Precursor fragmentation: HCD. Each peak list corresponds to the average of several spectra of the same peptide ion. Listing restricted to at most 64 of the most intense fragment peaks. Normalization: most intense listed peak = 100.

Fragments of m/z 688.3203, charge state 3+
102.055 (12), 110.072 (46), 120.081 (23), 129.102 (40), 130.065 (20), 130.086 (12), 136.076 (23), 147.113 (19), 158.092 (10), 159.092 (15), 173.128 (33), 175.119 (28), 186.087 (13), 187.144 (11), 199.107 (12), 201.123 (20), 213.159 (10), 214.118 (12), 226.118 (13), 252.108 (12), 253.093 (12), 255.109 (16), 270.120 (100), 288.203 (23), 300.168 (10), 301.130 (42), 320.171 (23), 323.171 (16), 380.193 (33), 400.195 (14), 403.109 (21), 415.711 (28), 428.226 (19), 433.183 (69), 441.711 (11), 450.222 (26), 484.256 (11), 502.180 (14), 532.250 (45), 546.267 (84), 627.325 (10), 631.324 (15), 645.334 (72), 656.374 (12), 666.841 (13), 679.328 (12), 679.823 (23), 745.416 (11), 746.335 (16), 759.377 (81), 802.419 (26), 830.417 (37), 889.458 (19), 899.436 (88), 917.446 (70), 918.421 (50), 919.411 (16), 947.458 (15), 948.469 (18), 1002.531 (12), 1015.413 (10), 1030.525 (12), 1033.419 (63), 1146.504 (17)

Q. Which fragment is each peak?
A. 270.12 = y2 +HN | 433.18 = y3 +Y | 532.25 = y4 +V | 631.32 = y5 +V | 1033.42 = y9 | 1146.50 = y10 +I | 320.17 = b2 +RY | 546.27 = b4 +PE | 645.33 = b5 +V | 323.17 = b5 2+ | 759.38 = b6 +N | 380.19 = b6 2+ | 830.42 = b7 +A | 415.71 = b7 2+ | 917.45 = b8 +S | 1030.53 = b9 +I | 252.11 = y2-H2O | 253.09 = y2-NH3 | 1015.41 = y9-H2O | 400.20 = b3-NH3 | 627.33 = b5-H2O | 899.44 = b8-H2O | 450.22 = b8-H2O 2+ | 802.42 = a7 | 889.46 = a8 | 1002.53 = a9 | 158.09 = internal NA-CO | 173.13 = internal SI-CO | 186.09 = internal NA | 201.12 = internal SI | 214.12 = internal VN | 301.13 = internal YH | 403.11 = internal DGDD | 102.06 = imm. E | 110.07 = imm. H | 136.08 = imm. Y

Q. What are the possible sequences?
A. RYPEVNASIDGDDVVYHN [0.99]

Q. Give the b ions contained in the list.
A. b2, b4, b5, b6, b7, b8 and b9.

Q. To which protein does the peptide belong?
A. Dihydrolipoyllysine-residue succinyltransferase component of 2-oxoglutarate dehydrogenase complex (sucB, P0AFG6), residues 248 to 265.